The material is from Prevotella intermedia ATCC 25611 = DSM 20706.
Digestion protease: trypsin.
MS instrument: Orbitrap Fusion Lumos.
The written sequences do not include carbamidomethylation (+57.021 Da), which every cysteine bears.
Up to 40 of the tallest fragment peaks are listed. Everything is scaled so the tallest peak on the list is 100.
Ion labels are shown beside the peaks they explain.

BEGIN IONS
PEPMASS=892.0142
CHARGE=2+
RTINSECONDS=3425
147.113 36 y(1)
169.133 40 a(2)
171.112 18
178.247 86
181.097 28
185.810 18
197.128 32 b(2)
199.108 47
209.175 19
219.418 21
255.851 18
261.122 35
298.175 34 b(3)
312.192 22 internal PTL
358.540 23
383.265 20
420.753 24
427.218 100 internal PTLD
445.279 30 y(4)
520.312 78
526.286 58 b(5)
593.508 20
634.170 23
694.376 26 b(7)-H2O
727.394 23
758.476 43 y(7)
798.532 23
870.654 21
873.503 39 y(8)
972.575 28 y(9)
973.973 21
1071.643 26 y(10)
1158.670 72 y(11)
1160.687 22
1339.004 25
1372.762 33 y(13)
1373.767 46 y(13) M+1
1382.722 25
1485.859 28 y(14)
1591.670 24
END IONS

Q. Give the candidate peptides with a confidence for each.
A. VPTLDVSVVDLTVNLAK
Conf.: confident

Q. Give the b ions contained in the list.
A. b2, b3 and b5.

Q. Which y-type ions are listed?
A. y1, y4, y7, y8, y9, y10, y11, y13 and y14.